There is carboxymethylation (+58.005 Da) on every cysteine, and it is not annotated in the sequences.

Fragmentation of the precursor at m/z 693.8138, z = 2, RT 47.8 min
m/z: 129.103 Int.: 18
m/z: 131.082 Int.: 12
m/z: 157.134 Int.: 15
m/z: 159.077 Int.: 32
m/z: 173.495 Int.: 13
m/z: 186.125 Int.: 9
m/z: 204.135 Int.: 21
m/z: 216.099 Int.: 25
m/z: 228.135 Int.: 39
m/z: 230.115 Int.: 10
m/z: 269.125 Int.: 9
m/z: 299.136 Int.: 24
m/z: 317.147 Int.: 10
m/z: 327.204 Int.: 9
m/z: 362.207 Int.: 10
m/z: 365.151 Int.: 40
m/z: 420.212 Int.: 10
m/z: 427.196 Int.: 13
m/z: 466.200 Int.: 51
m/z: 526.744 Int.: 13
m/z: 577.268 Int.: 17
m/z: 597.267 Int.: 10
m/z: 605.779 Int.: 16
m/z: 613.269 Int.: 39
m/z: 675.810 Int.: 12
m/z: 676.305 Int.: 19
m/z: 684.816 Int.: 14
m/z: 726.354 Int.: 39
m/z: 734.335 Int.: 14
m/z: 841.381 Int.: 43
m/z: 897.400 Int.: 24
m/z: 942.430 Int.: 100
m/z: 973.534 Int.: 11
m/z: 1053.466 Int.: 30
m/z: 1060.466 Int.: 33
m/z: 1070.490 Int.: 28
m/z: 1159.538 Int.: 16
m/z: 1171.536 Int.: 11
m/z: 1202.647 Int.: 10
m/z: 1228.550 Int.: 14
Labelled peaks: 942.430 y8, 466.200 y4, 841.381 y7, 365.151 y3, 726.354 y6, 613.269 y5, 159.077 b2, 1053.466 y9-NH3, 1070.490 y9, 216.099 b3, 299.136 b4-H2O, 204.135 y2, 129.103 y1-H2O, 577.268 y10-H2O++, 605.779 y11-H2O++, 684.816 prec-H2O++, 1228.550 y11, 526.744 y9-H2O++, 427.196 b5-H2O, 131.082 a2, 1171.536 y10, 230.115 internal TQ, 362.207 internal LFT, 317.147 b4, 186.125 y2-H2O
Top hit: TGGTQTDLFTCGK (confident, 99%)
Elemental formula: C57H91N15O23S; Intensity explained: 72%; Cleavages seen: 10 of 12; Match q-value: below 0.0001; Protein match: Transcription elongation factor A protein 1 (Tcea1, P10711); Residues: 253-265; Organism: Mus musculus

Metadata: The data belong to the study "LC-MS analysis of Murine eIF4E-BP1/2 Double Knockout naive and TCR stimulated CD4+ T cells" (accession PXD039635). organism=Mus musculus. Experimental condition: material: CD4+ T cells. The protease used was trypsin. The mass spectrometer used for acquisition was Orbitrap Fusion.